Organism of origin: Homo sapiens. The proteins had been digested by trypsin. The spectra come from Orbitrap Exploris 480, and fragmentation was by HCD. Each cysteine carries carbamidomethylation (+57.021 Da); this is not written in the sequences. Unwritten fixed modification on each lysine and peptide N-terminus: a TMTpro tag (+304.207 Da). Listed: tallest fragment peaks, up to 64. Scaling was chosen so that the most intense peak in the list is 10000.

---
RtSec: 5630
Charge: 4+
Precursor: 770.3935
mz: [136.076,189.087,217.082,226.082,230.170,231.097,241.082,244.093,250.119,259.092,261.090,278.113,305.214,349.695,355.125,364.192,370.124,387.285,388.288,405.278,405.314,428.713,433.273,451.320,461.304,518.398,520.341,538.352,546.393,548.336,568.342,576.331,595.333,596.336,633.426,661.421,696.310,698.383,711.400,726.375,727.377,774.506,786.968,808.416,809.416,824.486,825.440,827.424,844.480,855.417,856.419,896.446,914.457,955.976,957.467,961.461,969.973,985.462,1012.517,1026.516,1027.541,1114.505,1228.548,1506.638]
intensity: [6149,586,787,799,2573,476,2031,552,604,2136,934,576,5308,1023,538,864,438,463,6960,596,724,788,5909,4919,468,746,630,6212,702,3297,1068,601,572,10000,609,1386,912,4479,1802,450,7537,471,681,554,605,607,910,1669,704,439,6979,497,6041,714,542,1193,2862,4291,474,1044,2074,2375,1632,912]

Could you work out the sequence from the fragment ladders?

Given a precursor m/z of 770.3935 and a charge of 4+, the neutral mass equals 3077.545 Da.

The y ions, taken from the C-terminus, build up from water plus a proton (19.018):
y1 451.320: +432.302 = K(+304.21)
y2 538.352: +87.032 = S
y3 698.383: +160.031 = C(+57.02)
y4 827.424: +129.041 = E
y5 914.457: +87.033 = S
y6 1027.541: +113.084 = L/I
Interval from the last y ion to the full peptide (MH+): 2051.01 = an unassigned stretch

For the b series, read from the N-terminus and start from a proton (1.007):
b1 433.273: +432.266 = Q with the terminal +304.21
b2 596.336: +163.063 = Y
b3 727.377: +131.041 = M
b4 856.419: +129.042 = E
b5 985.462: +129.043 = E
b6 1114.505: +129.043 = E
b7 1228.548: +114.043 = N
b9 1506.638: +278.090 = possibly D + Y, or F + M, or M + M(+15.99)

The complement of y 1027.541 lies 545.38 from b 1506.638: possibly K(+304.21) + L/I

These singly charged ions give only part of the sequence: QYMEEEN(278.090 Da)(545.38 Da)LSECSK. I and L are not distinguished.

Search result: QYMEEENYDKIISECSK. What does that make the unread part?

- YD: calculated 278.090, observed 278.090
- K[+304.2071]I: calculated 545.386, observed 545.38
The whole peptide comes to 3077.551 Da, against 3077.545 measured.

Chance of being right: 0.99
Peak assignments: Imm-Y (136.076); SE-CO internal (189.087); SE internal (217.082); EN-H2O internal (226.082); EE-CO internal (231.097); EE-H2O internal (241.082); EN internal (244.093); NY-CO internal (250.119); EE internal (259.092); ME internal (261.090); NY internal (278.113); intact tag (305.214); y3++ (349.695); a1+ (405.278); b1+ (433.273); y1+ (451.320); KI-CO internal (518.398); y2-H2O+ (520.341); y2+ (538.352); KI internal (546.393); DK internal (548.336); a2+ (568.342); b2+ (596.336); DKI internal (661.421); y3+ (698.383); YDK internal (711.400); b3+ (727.377); DKII internal (774.506); y8++ (786.968); y4-H2O+ (809.416); YDKI internal (824.486); NYDK internal (825.440); y4+ (827.424); y9++ (844.480); b4+ (856.419); y5-H2O+ (896.446); y5+ (914.457); a5+ (957.467); b10-NH3++ (961.461); b10++ (969.973); b5+ (985.462); b11++ (1026.516); y6+ (1027.541); b6+ (1114.505); b7+ (1228.548); b9+ (1506.638)